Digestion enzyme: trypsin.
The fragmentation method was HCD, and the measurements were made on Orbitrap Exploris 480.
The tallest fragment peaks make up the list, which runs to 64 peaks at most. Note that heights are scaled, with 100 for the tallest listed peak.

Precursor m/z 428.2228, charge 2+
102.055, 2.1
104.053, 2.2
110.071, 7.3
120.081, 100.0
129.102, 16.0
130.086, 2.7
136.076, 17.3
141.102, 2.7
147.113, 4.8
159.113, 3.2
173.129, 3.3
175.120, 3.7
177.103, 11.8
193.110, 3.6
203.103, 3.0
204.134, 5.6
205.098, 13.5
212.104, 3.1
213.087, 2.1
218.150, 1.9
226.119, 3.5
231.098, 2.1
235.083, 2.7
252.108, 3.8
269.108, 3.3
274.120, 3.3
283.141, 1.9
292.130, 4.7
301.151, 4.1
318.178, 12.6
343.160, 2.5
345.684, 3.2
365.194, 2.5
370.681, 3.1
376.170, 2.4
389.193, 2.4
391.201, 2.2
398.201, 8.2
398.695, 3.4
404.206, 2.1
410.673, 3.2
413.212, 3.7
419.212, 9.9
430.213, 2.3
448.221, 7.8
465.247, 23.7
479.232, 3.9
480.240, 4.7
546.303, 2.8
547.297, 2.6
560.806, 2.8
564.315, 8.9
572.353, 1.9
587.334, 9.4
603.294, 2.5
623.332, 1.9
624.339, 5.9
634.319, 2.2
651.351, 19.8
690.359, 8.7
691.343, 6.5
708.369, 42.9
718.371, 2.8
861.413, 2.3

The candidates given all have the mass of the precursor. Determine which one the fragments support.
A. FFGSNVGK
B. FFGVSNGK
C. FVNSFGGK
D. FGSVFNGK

Candidate D, FGSVFNGK. Count of matched b and y ions: 3 for A, 4 for B, 4 for C and 10 for D.

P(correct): 99%
Fragment ions:
120.081 → Imm-F
129.102 → y1-H2O
130.086 → y1-NH3
147.113 → y1
177.103 → a2
204.134 → y2
205.098 → b2
274.120 → b3-H2O
292.130 → b3
301.151 → y3-NH3
318.178 → y3
345.684 → y7-H2O²⁺
391.201 → b4
448.221 → y4-NH3
465.247 → y4
564.315 → y5
634.319 → y6-NH3
651.351 → y6
690.359 → y7-H2O
691.343 → y7-NH3
708.369 → y7